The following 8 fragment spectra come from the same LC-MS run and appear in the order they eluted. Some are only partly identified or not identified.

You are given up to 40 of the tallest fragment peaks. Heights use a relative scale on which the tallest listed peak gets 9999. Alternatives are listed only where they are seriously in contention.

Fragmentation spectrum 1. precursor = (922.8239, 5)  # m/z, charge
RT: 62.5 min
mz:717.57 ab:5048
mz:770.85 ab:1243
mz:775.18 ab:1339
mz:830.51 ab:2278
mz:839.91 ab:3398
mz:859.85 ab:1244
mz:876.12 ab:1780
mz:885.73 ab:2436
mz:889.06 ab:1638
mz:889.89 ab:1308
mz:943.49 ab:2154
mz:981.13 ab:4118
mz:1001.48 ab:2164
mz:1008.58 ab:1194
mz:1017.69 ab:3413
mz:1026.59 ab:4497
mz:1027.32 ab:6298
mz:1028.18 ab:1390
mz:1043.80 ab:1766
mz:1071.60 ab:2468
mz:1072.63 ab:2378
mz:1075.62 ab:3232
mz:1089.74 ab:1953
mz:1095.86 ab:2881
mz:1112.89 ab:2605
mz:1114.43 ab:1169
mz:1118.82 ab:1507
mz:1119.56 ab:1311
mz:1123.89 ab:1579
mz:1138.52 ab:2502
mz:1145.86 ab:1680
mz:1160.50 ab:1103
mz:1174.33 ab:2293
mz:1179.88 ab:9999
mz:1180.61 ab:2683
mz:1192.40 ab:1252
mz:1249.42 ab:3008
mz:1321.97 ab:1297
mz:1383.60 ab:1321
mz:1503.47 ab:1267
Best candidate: YRYAYLLQPSQFHGEPC[Carbamidomethyl]NFSDKEVEDC[Carbamidomethyl]VTN[Deamidated]RPC[Carbamidomethyl]GSQVR selected as M+2 [55%]; else YRYAYLLQPSQFHGEPC[Carbamidomethyl]NFSDKEVEDC[Carbamidomethyl]VTNRPC[Carbamidomethyl]GSQ[Deamidated]VR selected as M+2 [15%]; else YRYAYLLQPSQFHGEPC[Carbamidomethyl]NFSDKEVEDC[Carbamidomethyl]VTNRPC[Carbamidomethyl]GSQVR selected as M+3 [15%]; else YRYAYLLQPSQFHGEPC[Carbamidomethyl]N[Deamidated]FSDKEVEDC[Carbamidomethyl]VTNRPC[Carbamidomethyl]GSQVR selected as M+2 [5%]
A deamidated peptide is hard to tell from a heavier isotope of the unmodified one.
Organism: Homo sapiens
Fragment matches for the first candidate:
mz:717.57 ab:5048 = b5
mz:770.85 ab:1243 = ?
mz:775.18 ab:1339 = ?
mz:830.51 ab:2278 = b6
mz:839.91 ab:3398 = y14^2
mz:859.85 ab:1244 = ?
mz:876.12 ab:1780 = ?
mz:885.73 ab:2436 = ?
mz:889.06 ab:1638 = ?
mz:889.89 ab:1308 = ?
mz:943.49 ab:2154 = b7
mz:981.13 ab:4118 = y25^3
mz:1001.48 ab:2164 = ?
mz:1008.58 ab:1194 = ?
mz:1017.69 ab:3413 = ?
mz:1026.59 ab:4497 = ?
mz:1027.32 ab:6298 = ?
mz:1028.18 ab:1390 = ?
mz:1043.80 ab:1766 = ?
mz:1071.60 ab:2468 = b8
mz:1072.63 ab:2378 = ?
mz:1075.62 ab:3232 = y18^2
mz:1089.74 ab:1953 = ?
mz:1095.86 ab:2881 = ?
mz:1112.89 ab:2605 = ?
mz:1114.43 ab:1169 = ?
mz:1118.82 ab:1507 = y28^3 or y19^2
mz:1119.56 ab:1311 = ?
mz:1123.89 ab:1579 = ?
mz:1138.52 ab:2502 = ?
mz:1145.86 ab:1680 = ?
mz:1160.50 ab:1103 = ?
mz:1174.33 ab:2293 = ?
mz:1179.88 ab:9999 = y30^3
mz:1180.61 ab:2683 = ?
mz:1192.40 ab:1252 = y20^2
mz:1249.42 ab:3008 = y21^2
mz:1321.97 ab:1297 = ?
mz:1383.60 ab:1321 = b11
mz:1503.47 ab:1267 = ?

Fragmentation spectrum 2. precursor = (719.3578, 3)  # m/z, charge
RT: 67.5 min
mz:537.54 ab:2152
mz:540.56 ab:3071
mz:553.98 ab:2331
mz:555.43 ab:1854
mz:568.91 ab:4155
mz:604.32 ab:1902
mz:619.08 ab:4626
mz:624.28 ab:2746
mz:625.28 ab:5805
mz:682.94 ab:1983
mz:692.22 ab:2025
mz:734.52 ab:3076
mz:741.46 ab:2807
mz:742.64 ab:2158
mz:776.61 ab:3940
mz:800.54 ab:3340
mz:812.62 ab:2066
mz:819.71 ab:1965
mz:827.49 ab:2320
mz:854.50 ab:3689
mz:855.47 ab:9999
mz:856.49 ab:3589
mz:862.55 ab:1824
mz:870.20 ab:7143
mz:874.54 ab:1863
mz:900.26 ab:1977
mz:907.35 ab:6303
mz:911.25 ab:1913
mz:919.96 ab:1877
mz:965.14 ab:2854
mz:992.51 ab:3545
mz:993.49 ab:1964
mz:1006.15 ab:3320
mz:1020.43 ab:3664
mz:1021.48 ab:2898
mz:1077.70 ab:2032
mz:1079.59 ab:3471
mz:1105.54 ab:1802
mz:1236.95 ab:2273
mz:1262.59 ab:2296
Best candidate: [Formyl]-AEEEHLGILGPQLHADVGDK [80%]
Fragment matches:
mz:537.54 ab:2152 = ?
mz:540.56 ab:3071 = y10^2
mz:553.98 ab:2331 = ?
mz:555.43 ab:1854 = ?
mz:568.91 ab:4155 = y11^2
mz:604.32 ab:1902 = y6
mz:619.08 ab:4626 = ?
mz:624.28 ab:2746 = b5
mz:625.28 ab:5805 = y12^2
mz:682.94 ab:1983 = ?
mz:692.22 ab:2025 = ?
mz:734.52 ab:3076 = ?
mz:741.46 ab:2807 = y7
mz:742.64 ab:2158 = ?
mz:776.61 ab:3940 = ?
mz:800.54 ab:3340 = ?
mz:812.62 ab:2066 = b15^2
mz:819.71 ab:1965 = ?
mz:827.49 ab:2320 = ?
mz:854.50 ab:3689 = y8
mz:855.47 ab:9999 = ?
mz:856.49 ab:3589 = ?
mz:862.55 ab:1824 = ?
mz:870.20 ab:7143 = b16^2
mz:874.54 ab:1863 = ?
mz:900.26 ab:1977 = y17^2
mz:907.35 ab:6303 = b8
mz:911.25 ab:1913 = ?
mz:919.96 ab:1877 = b17^2
mz:965.14 ab:2854 = ?
mz:992.51 ab:3545 = ?
mz:993.49 ab:1964 = ?
mz:1006.15 ab:3320 = ?
mz:1020.43 ab:3664 = ?
mz:1021.48 ab:2898 = ?
mz:1077.70 ab:2032 = b10
mz:1079.59 ab:3471 = y10
mz:1105.54 ab:1802 = ?
mz:1236.95 ab:2273 = ?
mz:1262.59 ab:2296 = ?

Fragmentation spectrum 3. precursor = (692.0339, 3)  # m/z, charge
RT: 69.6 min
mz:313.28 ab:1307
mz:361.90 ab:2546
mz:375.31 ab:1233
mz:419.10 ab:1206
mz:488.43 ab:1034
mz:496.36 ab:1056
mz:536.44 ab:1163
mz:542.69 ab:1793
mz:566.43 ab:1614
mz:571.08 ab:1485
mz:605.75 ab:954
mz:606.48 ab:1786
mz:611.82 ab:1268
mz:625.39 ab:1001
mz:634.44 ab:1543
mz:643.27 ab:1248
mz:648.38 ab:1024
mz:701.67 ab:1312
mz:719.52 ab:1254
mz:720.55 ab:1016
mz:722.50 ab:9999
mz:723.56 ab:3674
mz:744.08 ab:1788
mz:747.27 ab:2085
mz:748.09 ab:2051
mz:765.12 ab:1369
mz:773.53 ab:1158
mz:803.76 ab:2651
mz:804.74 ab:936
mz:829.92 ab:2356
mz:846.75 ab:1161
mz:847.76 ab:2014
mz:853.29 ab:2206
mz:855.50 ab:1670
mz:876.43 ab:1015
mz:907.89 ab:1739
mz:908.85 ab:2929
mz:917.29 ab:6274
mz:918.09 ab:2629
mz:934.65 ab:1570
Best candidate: LQQVLHAGSGPC[Trioxidation]LPHLLSR [85%]
Calculated mass: 2073.0789 Da | Organism: Homo sapiens
Fragment matches:
mz:313.28 ab:1307 = ?
mz:361.90 ab:2546 = ?
mz:375.31 ab:1233 = y3
mz:419.10 ab:1206 = ?
mz:488.43 ab:1034 = y4
mz:496.36 ab:1056 = b10^2
mz:536.44 ab:1163 = ?
mz:542.69 ab:1793 = y9^2
mz:566.43 ab:1614 = ?
mz:571.08 ab:1485 = y10^2
mz:605.75 ab:954 = ?
mz:606.48 ab:1786 = ?
mz:611.82 ab:1268 = ?
mz:625.39 ab:1001 = y5
mz:634.44 ab:1543 = ?
mz:643.27 ab:1248 = y12^2
mz:648.38 ab:1024 = ?
mz:701.67 ab:1312 = ?
mz:719.52 ab:1254 = b6
mz:720.55 ab:1016 = ?
mz:722.50 ab:9999 = y6
mz:723.56 ab:3674 = y6 M+1
mz:744.08 ab:1788 = ?
mz:747.27 ab:2085 = y14^2
mz:748.09 ab:2051 = ?
mz:765.12 ab:1369 = ?
mz:773.53 ab:1158 = b7-NH3
mz:803.76 ab:2651 = y15^2
mz:804.74 ab:936 = ?
mz:829.92 ab:2356 = ?
mz:846.75 ab:1161 = ?
mz:847.76 ab:2014 = b8
mz:853.29 ab:2206 = y16^2
mz:855.50 ab:1670 = ?
mz:876.43 ab:1015 = ?
mz:907.89 ab:1739 = ?
mz:908.85 ab:2929 = ?
mz:917.29 ab:6274 = y17^2
mz:918.09 ab:2629 = ?
mz:934.65 ab:1570 = b9

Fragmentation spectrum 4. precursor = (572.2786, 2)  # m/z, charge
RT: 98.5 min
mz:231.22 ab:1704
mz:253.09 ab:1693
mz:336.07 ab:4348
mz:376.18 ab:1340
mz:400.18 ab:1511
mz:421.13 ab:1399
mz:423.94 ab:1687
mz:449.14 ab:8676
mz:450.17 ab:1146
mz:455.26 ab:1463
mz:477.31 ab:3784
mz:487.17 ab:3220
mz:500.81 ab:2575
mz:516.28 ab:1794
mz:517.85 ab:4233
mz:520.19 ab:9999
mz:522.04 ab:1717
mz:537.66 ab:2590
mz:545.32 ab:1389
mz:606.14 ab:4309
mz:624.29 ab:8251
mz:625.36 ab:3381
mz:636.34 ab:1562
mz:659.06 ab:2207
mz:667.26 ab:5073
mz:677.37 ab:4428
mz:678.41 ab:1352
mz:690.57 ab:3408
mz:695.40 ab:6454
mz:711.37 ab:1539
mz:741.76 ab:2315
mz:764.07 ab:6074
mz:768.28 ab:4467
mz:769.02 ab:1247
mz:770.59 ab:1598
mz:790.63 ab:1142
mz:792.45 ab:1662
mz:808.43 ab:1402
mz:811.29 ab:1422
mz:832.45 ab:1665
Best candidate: [Formyl]-C[Carbamidomethyl]FLAFTQTK [90%]
Calculated mass: 1142.5430 Da | Organism: Homo sapiens
Fragment matches:
mz:231.22 ab:1704 = ?
mz:253.09 ab:1693 = ?
mz:336.07 ab:4348 = b2
mz:376.18 ab:1340 = y3
mz:400.18 ab:1511 = ?
mz:421.13 ab:1399 = a3
mz:423.94 ab:1687 = ?
mz:449.14 ab:8676 = b3
mz:450.17 ab:1146 = b3 M+1
mz:455.26 ab:1463 = ?
mz:477.31 ab:3784 = y4
mz:487.17 ab:3220 = ?
mz:500.81 ab:2575 = ?
mz:516.28 ab:1794 = ?
mz:517.85 ab:4233 = ?
mz:520.19 ab:9999 = b4
mz:522.04 ab:1717 = ?
mz:537.66 ab:2590 = ?
mz:545.32 ab:1389 = ?
mz:606.14 ab:4309 = ?
mz:624.29 ab:8251 = y5
mz:625.36 ab:3381 = y5 M+1
mz:636.34 ab:1562 = ?
mz:659.06 ab:2207 = ?
mz:667.26 ab:5073 = b5
mz:677.37 ab:4428 = ?
mz:678.41 ab:1352 = ?
mz:690.57 ab:3408 = ?
mz:695.40 ab:6454 = y6
mz:711.37 ab:1539 = ?
mz:741.76 ab:2315 = ?
mz:764.07 ab:6074 = ?
mz:768.28 ab:4467 = b6
mz:769.02 ab:1247 = ?
mz:770.59 ab:1598 = ?
mz:790.63 ab:1142 = ?
mz:792.45 ab:1662 = ?
mz:808.43 ab:1402 = y7
mz:811.29 ab:1422 = ?
mz:832.45 ab:1665 = ?

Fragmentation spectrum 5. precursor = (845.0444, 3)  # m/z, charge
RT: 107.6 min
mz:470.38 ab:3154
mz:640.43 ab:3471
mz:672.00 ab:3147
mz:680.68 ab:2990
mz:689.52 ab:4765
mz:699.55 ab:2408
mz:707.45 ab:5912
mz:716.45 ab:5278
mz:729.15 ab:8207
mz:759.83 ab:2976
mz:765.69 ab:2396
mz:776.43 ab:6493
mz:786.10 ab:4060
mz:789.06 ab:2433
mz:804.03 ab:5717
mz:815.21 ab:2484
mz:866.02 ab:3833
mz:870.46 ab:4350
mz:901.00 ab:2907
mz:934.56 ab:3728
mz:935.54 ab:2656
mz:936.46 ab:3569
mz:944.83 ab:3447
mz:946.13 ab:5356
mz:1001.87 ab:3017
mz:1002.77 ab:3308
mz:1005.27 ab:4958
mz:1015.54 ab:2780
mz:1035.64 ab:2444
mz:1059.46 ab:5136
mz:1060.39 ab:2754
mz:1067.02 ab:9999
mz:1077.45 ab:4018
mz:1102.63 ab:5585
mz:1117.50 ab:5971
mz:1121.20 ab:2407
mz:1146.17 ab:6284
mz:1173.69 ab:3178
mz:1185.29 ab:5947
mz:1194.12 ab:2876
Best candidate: [Formyl]-SGAGTEDSAC[Carbamidomethyl]IPWAYYSTVDQVK [70%]; else S[Formyl]GAGTEDSAC[Carbamidomethyl]IPWAYYSTVDQVK [10%]; else SGAGT[Formyl]EDSAC[Carbamidomethyl]IPWAYYSTVDQVK [5%]
Too few site-determining ions to place the modification firmly.
Organism: Homo sapiens
Fragment matches for the first candidate:
mz:470.38 ab:3154 = ?
mz:640.43 ab:3471 = ?
mz:672.00 ab:3147 = ?
mz:680.68 ab:2990 = y11^2 or b13^2
mz:689.52 ab:4765 = y6
mz:699.55 ab:2408 = ?
mz:707.45 ab:5912 = b14-H2O^2
mz:716.45 ab:5278 = b14^2
mz:729.15 ab:8207 = y12^2
mz:759.83 ab:2976 = ?
mz:765.69 ab:2396 = ?
mz:776.43 ab:6493 = y7
mz:786.10 ab:4060 = ?
mz:789.06 ab:2433 = b15-H2O^2
mz:804.03 ab:5717 = ?
mz:815.21 ab:2484 = ?
mz:866.02 ab:3833 = ?
mz:870.46 ab:4350 = b16-H2O^2
mz:901.00 ab:2907 = y15^2
mz:934.56 ab:3728 = ?
mz:935.54 ab:2656 = ?
mz:936.46 ab:3569 = ?
mz:944.83 ab:3447 = y16^2
mz:946.13 ab:5356 = ?
mz:1001.87 ab:3017 = y17^2
mz:1002.77 ab:3308 = ?
mz:1005.27 ab:4958 = ?
mz:1015.54 ab:2780 = ?
mz:1035.64 ab:2444 = ?
mz:1059.46 ab:5136 = ?
mz:1060.39 ab:2754 = ?
mz:1067.02 ab:9999 = ?
mz:1077.45 ab:4018 = b11
mz:1102.63 ab:5585 = y9
mz:1117.50 ab:5971 = y19^2
mz:1121.20 ab:2407 = ?
mz:1146.17 ab:6284 = ?
mz:1173.69 ab:3178 = y10
mz:1185.29 ab:5947 = b22-H2O^2
mz:1194.12 ab:2876 = b22^2

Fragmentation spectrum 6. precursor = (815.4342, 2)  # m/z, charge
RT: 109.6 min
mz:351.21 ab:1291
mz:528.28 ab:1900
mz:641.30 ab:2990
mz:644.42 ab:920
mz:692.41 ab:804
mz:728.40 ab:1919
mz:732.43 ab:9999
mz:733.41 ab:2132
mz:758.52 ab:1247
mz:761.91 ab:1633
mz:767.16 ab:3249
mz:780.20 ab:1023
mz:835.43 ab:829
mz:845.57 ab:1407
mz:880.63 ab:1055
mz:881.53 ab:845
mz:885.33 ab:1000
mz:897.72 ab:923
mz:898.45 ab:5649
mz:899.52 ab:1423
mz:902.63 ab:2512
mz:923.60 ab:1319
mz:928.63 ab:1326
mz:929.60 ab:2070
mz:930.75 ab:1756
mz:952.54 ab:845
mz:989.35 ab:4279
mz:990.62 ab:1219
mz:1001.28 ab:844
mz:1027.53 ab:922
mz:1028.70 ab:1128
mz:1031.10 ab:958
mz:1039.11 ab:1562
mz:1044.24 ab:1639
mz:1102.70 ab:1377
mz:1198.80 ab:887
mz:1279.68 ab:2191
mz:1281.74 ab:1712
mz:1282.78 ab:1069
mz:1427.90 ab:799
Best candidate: [Formyl]-LSNNALSGLPQGVFGK [35%]
Fragment matches:
mz:351.21 ab:1291 = y3
mz:528.28 ab:1900 = b5
mz:641.30 ab:2990 = b6
mz:644.42 ab:920 = y13^2
mz:692.41 ab:804 = y14-H2O^2
mz:728.40 ab:1919 = b7
mz:732.43 ab:9999 = y7
mz:733.41 ab:2132 = y7 M+1
mz:758.52 ab:1247 = ?
mz:761.91 ab:1633 = ?
mz:767.16 ab:3249 = ?
mz:780.20 ab:1023 = ?
mz:835.43 ab:829 = ?
mz:845.57 ab:1407 = y8
mz:880.63 ab:1055 = ?
mz:881.53 ab:845 = ?
mz:885.33 ab:1000 = ?
mz:897.72 ab:923 = ?
mz:898.45 ab:5649 = b9
mz:899.52 ab:1423 = b9 M+1
mz:902.63 ab:2512 = y9
mz:923.60 ab:1319 = ?
mz:928.63 ab:1326 = ?
mz:929.60 ab:2070 = ?
mz:930.75 ab:1756 = ?
mz:952.54 ab:845 = ?
mz:989.35 ab:4279 = y10
mz:990.62 ab:1219 = ?
mz:1001.28 ab:844 = ?
mz:1027.53 ab:922 = ?
mz:1028.70 ab:1128 = ?
mz:1031.10 ab:958 = ?
mz:1039.11 ab:1562 = ?
mz:1044.24 ab:1639 = ?
mz:1102.70 ab:1377 = y11
mz:1198.80 ab:887 = ?
mz:1279.68 ab:2191 = b13
mz:1281.74 ab:1712 = ?
mz:1282.78 ab:1069 = ?
mz:1427.90 ab:799 = ?

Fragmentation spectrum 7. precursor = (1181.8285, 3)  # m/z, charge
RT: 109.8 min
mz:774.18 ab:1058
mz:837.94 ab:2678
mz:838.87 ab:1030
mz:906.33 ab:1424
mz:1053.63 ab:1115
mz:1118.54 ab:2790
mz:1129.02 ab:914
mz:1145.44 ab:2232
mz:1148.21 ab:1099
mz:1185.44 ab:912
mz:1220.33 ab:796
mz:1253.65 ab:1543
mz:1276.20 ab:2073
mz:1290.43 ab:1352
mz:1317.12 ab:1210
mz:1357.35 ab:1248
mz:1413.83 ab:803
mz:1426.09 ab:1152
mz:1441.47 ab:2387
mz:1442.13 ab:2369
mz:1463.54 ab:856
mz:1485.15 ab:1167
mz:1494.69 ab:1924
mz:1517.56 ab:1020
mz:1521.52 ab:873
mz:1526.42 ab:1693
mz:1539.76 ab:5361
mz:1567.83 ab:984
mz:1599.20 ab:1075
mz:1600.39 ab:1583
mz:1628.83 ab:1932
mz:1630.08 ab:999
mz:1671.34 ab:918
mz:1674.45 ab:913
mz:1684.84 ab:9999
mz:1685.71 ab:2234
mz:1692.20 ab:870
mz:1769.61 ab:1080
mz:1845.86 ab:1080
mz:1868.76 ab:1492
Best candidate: STIYPVGQFWEEGC[Carbamidomethyl]DVC[Carbamidomethyl]TC[Carbamidomethyl]TDMEDAVM[Oxidation]GLR selected as M+1 [80%]; else STIYPVGQFWEEGC[Carbamidomethyl]DVC[Carbamidomethyl]TC[Carbamidomethyl]TDM[Oxidation]EDAVMGLR selected as M+1 [10%]
Too few site-determining ions to place the modification firmly.
Organism: Homo sapiens
Fragment matches for the first candidate:
mz:774.18 ab:1058 = ?
mz:837.94 ab:2678 = y14^2
mz:838.87 ab:1030 = ?
mz:906.33 ab:1424 = y8
mz:1053.63 ab:1115 = y18^2
mz:1118.54 ab:2790 = ?
mz:1129.02 ab:914 = ?
mz:1145.44 ab:2232 = b19^2
mz:1148.21 ab:1099 = ?
mz:1185.44 ab:912 = ?
mz:1220.33 ab:796 = ?
mz:1253.65 ab:1543 = b21^2 or y11
mz:1276.20 ab:2073 = ?
mz:1290.43 ab:1352 = b11-H2O
mz:1317.12 ab:1210 = ?
mz:1357.35 ab:1248 = ?
mz:1413.83 ab:803 = ?
mz:1426.09 ab:1152 = ?
mz:1441.47 ab:2387 = y24^2 or b24^2
mz:1442.13 ab:2369 = ?
mz:1463.54 ab:856 = ?
mz:1485.15 ab:1167 = ?
mz:1494.69 ab:1924 = b13
mz:1517.56 ab:1020 = ?
mz:1521.52 ab:873 = ?
mz:1526.42 ab:1693 = b26^2
mz:1539.76 ab:5361 = y26^2
mz:1567.83 ab:984 = ?
mz:1599.20 ab:1075 = ?
mz:1600.39 ab:1583 = ?
mz:1628.83 ab:1932 = ?
mz:1630.08 ab:999 = ?
mz:1671.34 ab:918 = ?
mz:1674.45 ab:913 = y14
mz:1684.84 ab:9999 = b29^2
mz:1685.71 ab:2234 = ?
mz:1692.20 ab:870 = ?
mz:1769.61 ab:1080 = b15
mz:1845.86 ab:1080 = ?
mz:1868.76 ab:1492 = b16

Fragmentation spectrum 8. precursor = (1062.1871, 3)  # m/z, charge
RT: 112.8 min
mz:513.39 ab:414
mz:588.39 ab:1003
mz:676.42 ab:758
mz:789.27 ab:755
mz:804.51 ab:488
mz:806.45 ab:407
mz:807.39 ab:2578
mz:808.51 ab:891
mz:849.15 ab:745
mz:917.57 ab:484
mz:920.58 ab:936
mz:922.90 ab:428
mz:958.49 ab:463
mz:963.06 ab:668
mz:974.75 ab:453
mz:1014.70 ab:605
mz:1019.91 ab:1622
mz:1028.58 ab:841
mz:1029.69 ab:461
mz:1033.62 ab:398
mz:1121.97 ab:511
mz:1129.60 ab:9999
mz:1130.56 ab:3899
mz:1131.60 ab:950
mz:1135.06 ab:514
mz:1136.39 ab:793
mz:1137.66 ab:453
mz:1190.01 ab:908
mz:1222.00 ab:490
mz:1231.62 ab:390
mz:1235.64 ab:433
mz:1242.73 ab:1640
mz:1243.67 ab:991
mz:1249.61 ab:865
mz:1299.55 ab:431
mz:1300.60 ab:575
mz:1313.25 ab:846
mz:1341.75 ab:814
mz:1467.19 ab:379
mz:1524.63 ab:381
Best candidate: [Formyl]-KKEVYMPSSIFQDDFVIPDISEPGTWK [35%]
Fragment matches:
mz:513.39 ab:414 = b4
mz:588.39 ab:1003 = y5
mz:676.42 ab:758 = b5
mz:789.27 ab:755 = ?
mz:804.51 ab:488 = y7
mz:806.45 ab:407 = ?
mz:807.39 ab:2578 = b6
mz:808.51 ab:891 = b6 M+1
mz:849.15 ab:745 = b14^2
mz:917.57 ab:484 = y8
mz:920.58 ab:936 = ?
mz:922.90 ab:428 = ?
mz:958.49 ab:463 = ?
mz:963.06 ab:668 = b16-H2O^2
mz:974.75 ab:453 = ?
mz:1014.70 ab:605 = ?
mz:1019.91 ab:1622 = b17-H2O^2 or b17-NH3^2
mz:1028.58 ab:841 = b17^2
mz:1029.69 ab:461 = ?
mz:1033.62 ab:398 = ?
mz:1121.97 ab:511 = ?
mz:1129.60 ab:9999 = y10
mz:1130.56 ab:3899 = y10 M+1
mz:1131.60 ab:950 = ?
mz:1135.06 ab:514 = ?
mz:1136.39 ab:793 = ?
mz:1137.66 ab:453 = ?
mz:1190.01 ab:908 = y21^2
mz:1222.00 ab:490 = ?
mz:1231.62 ab:390 = ?
mz:1235.64 ab:433 = ?
mz:1242.73 ab:1640 = y11
mz:1243.67 ab:991 = y11 M+1
mz:1249.61 ab:865 = ?
mz:1299.55 ab:431 = ?
mz:1300.60 ab:575 = ?
mz:1313.25 ab:846 = ?
mz:1341.75 ab:814 = y12
mz:1467.19 ab:379 = ?
mz:1524.63 ab:381 = ?

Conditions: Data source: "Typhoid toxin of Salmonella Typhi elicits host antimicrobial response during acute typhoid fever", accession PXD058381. Organism(s): Homo sapiens. Plasma proteomics of human participants challenged with wild-type toxigenic or toxin-negative Salmonella Typhi, compared with uninfected baseline samples. The study asks which host proteins are released in response to typhoid toxin during bacteraemia. Proteolysis: trypsin. Mass spectrometer: LTQ Orbitrap Elite. Fragmentation method: CID. Fragment masses are of low resolution, good to about 0.5 m/z.